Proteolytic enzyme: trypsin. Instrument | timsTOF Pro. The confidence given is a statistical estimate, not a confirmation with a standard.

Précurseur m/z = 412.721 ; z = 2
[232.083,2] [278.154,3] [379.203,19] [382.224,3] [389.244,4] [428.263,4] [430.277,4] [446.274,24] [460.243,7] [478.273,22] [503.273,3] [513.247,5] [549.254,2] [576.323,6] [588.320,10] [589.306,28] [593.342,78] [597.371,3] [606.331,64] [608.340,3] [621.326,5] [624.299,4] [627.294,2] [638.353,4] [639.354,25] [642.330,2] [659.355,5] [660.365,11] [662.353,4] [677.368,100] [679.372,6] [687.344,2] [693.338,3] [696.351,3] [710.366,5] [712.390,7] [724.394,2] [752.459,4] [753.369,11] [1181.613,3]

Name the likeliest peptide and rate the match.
{"FAQVTMK": 0.98}

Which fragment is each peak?
y(2) 278.154, y(3) 379.203, y(4) 478.273, y(5) 606.331, y(6) 677.368, y(5)-18 588.320, y(5)-17 589.306, y(6)-18 659.355

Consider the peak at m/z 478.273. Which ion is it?
mz=478.273; ion=y(4); description=the last 4 residues (VTMK), charge 1+